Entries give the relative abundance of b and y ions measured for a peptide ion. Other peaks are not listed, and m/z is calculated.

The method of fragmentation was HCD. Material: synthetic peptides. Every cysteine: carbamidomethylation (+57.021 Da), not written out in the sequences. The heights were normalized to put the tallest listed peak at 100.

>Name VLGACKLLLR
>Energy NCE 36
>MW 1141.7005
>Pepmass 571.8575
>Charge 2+
M/Z	Abund	annotation
175.119	40	y1
213.160	23	b2
270.181	16	b3
288.203	12	y2
341.218	7	b4
401.287	14	y3
401.752	16	y6^2
437.271	7	y7^2
465.781	36	y8^2
514.371	24	y4
522.323	35	y9^2
642.466	28	y5
802.497	33	y6
873.534	13	y7
930.555	100	y8
1043.639	9	y9
$$$$

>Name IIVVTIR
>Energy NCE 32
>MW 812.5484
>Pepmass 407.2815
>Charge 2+
M/Z	Abund	annotation
175.119	12	y1
227.175	18	b2
288.203	2	y2
326.244	1	b3
389.251	12	y3
488.319	27	y4
587.388	100	y5
700.472	18	y6
$$$$

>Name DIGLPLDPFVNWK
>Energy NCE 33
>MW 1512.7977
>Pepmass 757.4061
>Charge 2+
M/Z	Abund	annotation
147.113	6	y1
229.118	28	b2
286.140	100	b3
333.192	2	y2
399.224	12	b4
447.235	9	y3
496.277	1	b5
546.303	3	y4
558.298	35	y9^2
609.361	1	b6
614.840	2	y10^2
643.351	1	y11^2
693.372	1	y5
724.388	1	b7
790.425	33	y6
905.452	10	y7
1018.536	3	y8
1115.588	61	y9
1285.694	4	y11
$$$$

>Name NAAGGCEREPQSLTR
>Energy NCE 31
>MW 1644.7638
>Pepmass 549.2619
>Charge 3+
M/Z	Abund	annotation
175.119	2	y1
186.087	27	b2
257.124	8	b3
276.167	1	y2
314.146	1	b4
351.201	2	y6^2
371.167	1	b5
389.251	1	y3
476.283	4	y4
493.773	5	y8^2
558.294	3	y9^2
604.341	1	y5
638.309	4	y10^2
666.820	13	y11^2
695.331	93	y12^2
701.394	6	y6
730.849	100	y13^2
766.368	8	y14^2
830.437	2	y7
945.384	1	b9
$$$$

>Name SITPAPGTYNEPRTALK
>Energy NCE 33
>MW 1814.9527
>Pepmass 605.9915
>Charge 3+
M/Z	Abund	annotation
147.113	14	y1
201.123	38	b2
260.197	3	y2
302.171	10	b3
343.221	4	y6^2
546.296	2	y9^2
596.820	5	y10^2
625.330	10	y11^2
673.857	100	y12^2
685.436	18	y6
709.375	17	y13^2
757.902	9	y14^2
808.426	7	y15^2
814.478	5	y7
928.521	8	y8
1091.584	8	y9
1192.632	3	y10
1249.654	7	y11
1346.706	10	y12
1417.743	2	y13
$$$$

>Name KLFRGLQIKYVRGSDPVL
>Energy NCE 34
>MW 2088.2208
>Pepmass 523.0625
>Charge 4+
M/Z	Abund	annotation
132.102	44	y1
231.170	1	y2
242.186	2	b2
328.223	1	y3
358.234	1	b6^2
422.264	6	b7^2
478.806	5	b8^2
501.649	1	b12^3
542.853	5	b9^2
549.667	2	b14^3
567.665	1	y15^3
588.009	100	b15^3
620.360	48	b16^3
624.385	1	b10^2
653.383	3	b17^3
654.383	1	y17^3
823.996	1	b14^2
843.520	3	b7
881.510	23	b15^2
930.036	8	b16^2
956.604	2	b8
$$$$

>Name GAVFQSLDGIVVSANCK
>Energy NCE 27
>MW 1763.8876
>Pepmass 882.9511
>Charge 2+
M/Z	Abund	annotation
147.113	29	y1
228.134	71	b3
375.203	13	b4
421.186	14	y3
492.223	14	y4
579.255	100	y5
678.324	65	y6
769.388	29	y14^2
777.392	74	y7
854.440	15	y16^2
947.498	49	y9
1062.525	69	y10
1175.609	75	y11
1262.641	99	y12
1390.699	31	y13
1458.759	80	b15
$$$$

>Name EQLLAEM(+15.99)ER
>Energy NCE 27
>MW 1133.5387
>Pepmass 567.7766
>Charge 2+
M/Z	Abund	annotation
175.119	4	y1
258.108	30	b2
304.162	3	y2
326.142	1	y5^2
371.193	16	b3
382.684	6	y6^2
439.226	5	y7^2
451.197	9	y3
484.277	2	b4
503.255	1	y8^2
555.314	1	b5
580.240	38	y4
651.277	100	y5
684.356	1	b6
764.361	55	y6
877.445	42	y7
$$$$

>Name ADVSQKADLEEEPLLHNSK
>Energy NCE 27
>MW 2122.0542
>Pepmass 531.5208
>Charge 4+
M/Z	Abund	annotation
147.113	7	y1
187.071	34	b2
234.145	13	y2
243.127	4	y4^2
286.140	9	b3
299.669	4	y5^2
315.166	4	b6^2
348.188	8	y3
404.737	67	y7^2
408.198	3	b8^2
469.259	4	y8^2
485.247	28	y4
501.230	3	b5
533.780	15	y9^2
541.618	5	y14^3
584.304	5	y15^3
598.331	28	y5
613.315	100	y16^3
629.325	9	b6
646.337	68	y17^3
654.843	12	y11^2
659.657	3	b18^3
684.680	27	y18^3
711.415	8	y6
712.357	3	y12^2
747.875	12	y13^2
808.468	59	y7
811.923	13	y14^2
815.389	16	b8
875.952	3	y15^2
919.468	9	y16^2
928.473	4	b9
937.510	8	y8
1066.553	6	y9
$$$$

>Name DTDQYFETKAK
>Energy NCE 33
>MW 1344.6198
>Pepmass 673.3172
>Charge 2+
M/Z	Abund	annotation
147.113	23	y1
217.082	75	b2
218.150	43	y2
332.109	27	b3
346.245	30	y3
362.205	3	y6^2
443.737	3	y7^2
447.293	58	y4
460.167	34	b4
507.766	7	y8^2
565.280	19	y9^2
576.335	44	y5
615.804	11	y10^2
623.231	15	b5
723.404	100	y6
770.299	2	b6
886.467	79	y7
899.342	1	b7
1000.389	1	b8
1014.525	16	y8
1129.552	26	y9
1199.521	3	b10
$$$$

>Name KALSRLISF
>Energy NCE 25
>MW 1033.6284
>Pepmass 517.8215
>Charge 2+
M/Z	Abund	annotation
166.086	22	y1
200.139	11	b2
253.118	29	y2
391.766	34	b7^2
435.282	34	b8^2
669.441	6	b6
722.420	19	y6
782.525	25	b7
835.504	60	y7
869.557	4	b8
906.541	100	y8
$$$$

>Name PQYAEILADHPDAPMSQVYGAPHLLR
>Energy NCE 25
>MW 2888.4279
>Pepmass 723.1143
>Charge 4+
M/Z	Abund	annotation
175.119	11	y1
226.119	57	b2
318.203	25	y5^2
353.722	11	y6^2
382.232	14	y7^2
389.182	9	b3
460.219	6	b4
463.764	46	y8^2
513.298	13	y9^2
569.780	11	b10^2
589.262	8	b5
635.399	61	y5
702.346	14	b6
706.436	7	y6
711.338	49	b13^2
763.457	79	y7
770.409	11	y14^2
810.746	13	y22^3
825.385	37	b15^2
868.901	17	b16^2
876.448	14	y16^2
888.779	45	y24^3
905.779	11	b25^3
926.521	100	y8
932.930	42	b17^2
982.465	30	b18^2
$$$$

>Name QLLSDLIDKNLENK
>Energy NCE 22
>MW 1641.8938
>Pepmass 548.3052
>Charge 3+
M/Z	Abund	annotation
147.113	1	y1
242.150	9	b2
261.156	6	y2
355.234	1	b3
373.214	3	y6^2
390.198	3	y3
430.727	4	y7^2
487.269	5	y8^2
543.811	17	y9^2
601.325	22	y10^2
617.325	1	y5
644.841	100	y11^2
701.383	65	y12^2
745.420	1	y6
757.925	4	y13^2
860.447	2	y7
$$$$

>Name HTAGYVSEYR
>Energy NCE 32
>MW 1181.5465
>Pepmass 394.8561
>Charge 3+
M/Z	Abund	annotation
169.595	1	y2^2
175.119	21	y1
239.114	25	b2
277.632	1	y4^2
310.151	4	b3
338.182	70	y2
367.172	32	b4
467.225	18	y3
530.236	47	b5
554.257	100	y4
629.304	3	b6
653.325	8	y5
$$$$